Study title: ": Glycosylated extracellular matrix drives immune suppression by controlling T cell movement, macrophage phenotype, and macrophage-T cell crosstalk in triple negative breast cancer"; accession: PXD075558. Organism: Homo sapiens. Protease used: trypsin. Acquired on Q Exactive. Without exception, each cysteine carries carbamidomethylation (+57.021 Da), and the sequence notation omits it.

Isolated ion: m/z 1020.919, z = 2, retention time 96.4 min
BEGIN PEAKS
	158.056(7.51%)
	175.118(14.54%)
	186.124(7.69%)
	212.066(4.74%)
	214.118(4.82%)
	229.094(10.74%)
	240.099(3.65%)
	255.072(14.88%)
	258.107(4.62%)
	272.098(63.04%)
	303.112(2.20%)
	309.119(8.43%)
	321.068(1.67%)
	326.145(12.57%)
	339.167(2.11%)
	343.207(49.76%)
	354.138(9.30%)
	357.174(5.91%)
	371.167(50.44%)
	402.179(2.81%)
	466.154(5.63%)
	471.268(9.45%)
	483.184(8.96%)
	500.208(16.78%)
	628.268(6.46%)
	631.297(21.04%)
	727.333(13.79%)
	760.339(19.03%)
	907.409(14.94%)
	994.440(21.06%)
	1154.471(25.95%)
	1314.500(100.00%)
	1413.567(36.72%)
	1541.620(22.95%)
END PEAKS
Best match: [+43.0058]-NNVEQVCCSFECQPAR 85%; or something else 15%
Mods: carbamylation on the N-terminus
Backbone bonds with an ion: 14 of 15
Source protein: Collagen alpha-1(VI) chain (COL6A1, P12109)
Position in protein: 241-256
Species: Homo sapiens
Precursor neutral mass: 2039.823 Da
Stretches of unproven order: P14-A15
Ions assigned: 158.056: b1; 175.118: y1; 186.124: NV-28 internal; 214.118: NV internal; 240.099: EQ-18 internal; 255.072: b2-17; 258.107: EQ internal; 272.098: b2; 321.068: CC internal; 339.167: VEQ-18 internal; 343.207: y3; 354.138: b3-17; 357.174: VEQ internal; 371.167: b3; 471.268: y4; 483.184: b4-17; 500.208: b4; 628.268: b5; 631.297: y5; 727.333: b6; 760.339: y6; 907.409: y7; 994.440: y8; 1154.471: y9; 1314.500: y10; 1413.567: y11; 1541.620: y12